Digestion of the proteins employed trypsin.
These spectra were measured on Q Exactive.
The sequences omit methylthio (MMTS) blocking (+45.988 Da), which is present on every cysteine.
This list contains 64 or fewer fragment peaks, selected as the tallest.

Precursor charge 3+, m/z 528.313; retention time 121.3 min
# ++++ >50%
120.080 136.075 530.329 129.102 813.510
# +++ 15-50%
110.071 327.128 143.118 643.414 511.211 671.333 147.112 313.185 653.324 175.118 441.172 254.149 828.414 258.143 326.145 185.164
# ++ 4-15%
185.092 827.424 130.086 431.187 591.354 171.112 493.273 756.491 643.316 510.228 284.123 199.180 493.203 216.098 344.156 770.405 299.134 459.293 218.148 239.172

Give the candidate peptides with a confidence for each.
KAPGQ[+0.9840]STVGLLAQLAK (90%)

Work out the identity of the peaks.
y5 at 530.329 | y1-H2O at 129.102 | y8 at 813.510 | y6 at 643.414 | b7 at 671.333 | y1 at 147.112 | internal-LAQ at 313.185 | b7-H2O at 653.324 | internal-TVG at 258.143 | b9 at 827.424 | y1-NH3 at 130.086 | y7 at 756.491 | internal-PGQ[+0.9840] at 284.123 | b8 at 770.405 | y4 at 459.293 | y2 at 218.148

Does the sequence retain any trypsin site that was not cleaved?
Yes, 1; the enzyme did not cut after K1.

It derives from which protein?
Mitochondrial phosphate carrier protein (MIR1, P23641), residues 247 to 262.

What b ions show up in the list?
b7, b8 and b9.